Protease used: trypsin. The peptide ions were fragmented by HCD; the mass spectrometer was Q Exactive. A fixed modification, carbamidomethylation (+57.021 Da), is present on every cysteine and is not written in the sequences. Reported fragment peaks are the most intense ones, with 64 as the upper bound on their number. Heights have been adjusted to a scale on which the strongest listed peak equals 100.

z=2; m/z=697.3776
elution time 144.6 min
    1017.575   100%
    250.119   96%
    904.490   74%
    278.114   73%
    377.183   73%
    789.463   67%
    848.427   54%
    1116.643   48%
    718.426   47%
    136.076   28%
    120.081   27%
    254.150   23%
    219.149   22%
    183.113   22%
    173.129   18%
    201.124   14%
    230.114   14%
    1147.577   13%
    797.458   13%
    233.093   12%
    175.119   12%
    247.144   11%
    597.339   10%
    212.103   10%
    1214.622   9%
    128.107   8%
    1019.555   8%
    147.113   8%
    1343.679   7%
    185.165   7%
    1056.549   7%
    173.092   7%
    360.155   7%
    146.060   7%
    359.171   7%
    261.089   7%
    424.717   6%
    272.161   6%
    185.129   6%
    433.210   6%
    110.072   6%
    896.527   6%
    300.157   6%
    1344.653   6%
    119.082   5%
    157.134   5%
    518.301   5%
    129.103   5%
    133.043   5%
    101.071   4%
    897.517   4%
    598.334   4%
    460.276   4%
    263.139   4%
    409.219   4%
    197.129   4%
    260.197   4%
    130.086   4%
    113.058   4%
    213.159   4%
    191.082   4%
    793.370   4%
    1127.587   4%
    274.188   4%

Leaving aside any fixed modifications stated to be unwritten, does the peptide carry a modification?
No modifications to list.

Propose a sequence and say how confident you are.
1) NYVIDAPVTFVR | confident

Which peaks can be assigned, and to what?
{"F immonium": 120.081, "Y immonium": 136.076, "int. VT-28": 173.129, "y1": 175.119, "int. VT-18": 183.113, "int. VI-28": 185.165, "int. PV": 197.129, "int. VT": 201.124, "int. VI": 213.159, "int. FV-28": 219.149, "int. FV": 247.144, "a2": 250.119, "b2-17": 261.089, "int. YV": 263.139, "y2": 274.188, "b2": 278.114, "int. IDA": 300.157, "b3-18": 359.171, "b3-17": 360.155, "b3": 377.183, "y6": 718.426, "y7": 789.463, "y8": 904.490, "y9": 1017.575, "y10": 1116.643}